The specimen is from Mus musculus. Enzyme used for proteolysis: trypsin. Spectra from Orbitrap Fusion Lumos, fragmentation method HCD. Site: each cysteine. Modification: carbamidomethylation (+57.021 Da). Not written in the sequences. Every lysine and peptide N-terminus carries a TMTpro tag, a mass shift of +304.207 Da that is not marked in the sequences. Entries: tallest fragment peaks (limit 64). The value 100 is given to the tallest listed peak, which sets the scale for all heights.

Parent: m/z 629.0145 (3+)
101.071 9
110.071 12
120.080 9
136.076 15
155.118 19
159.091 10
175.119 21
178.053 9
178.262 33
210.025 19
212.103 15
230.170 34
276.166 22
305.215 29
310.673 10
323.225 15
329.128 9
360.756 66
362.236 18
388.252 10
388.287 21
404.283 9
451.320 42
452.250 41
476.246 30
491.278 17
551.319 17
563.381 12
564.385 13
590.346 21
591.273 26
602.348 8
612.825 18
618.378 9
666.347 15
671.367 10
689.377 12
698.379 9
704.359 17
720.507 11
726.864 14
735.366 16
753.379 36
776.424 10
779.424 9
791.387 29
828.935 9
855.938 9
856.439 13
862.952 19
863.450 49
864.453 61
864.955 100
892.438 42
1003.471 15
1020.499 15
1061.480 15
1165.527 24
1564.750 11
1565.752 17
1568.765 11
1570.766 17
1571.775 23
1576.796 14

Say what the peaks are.
y1 +K at 451.32, y3 +IR at 720.51, y3++ at 360.76, b1 +G at 362.24, b2 +E at 491.28, b3 +V at 590.35, b4 +W at 776.42, b7 +CND at 1165.53, imm. W at 159.09, whole tag at 305.22

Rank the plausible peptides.
GEVWCNDIRK
How sure: 98%

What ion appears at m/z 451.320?
The peak at m/z 451.320 belongs to y1, i.e. the last residue (K), charge 1+.

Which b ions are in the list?
b1, b2, b3, b4 and b7.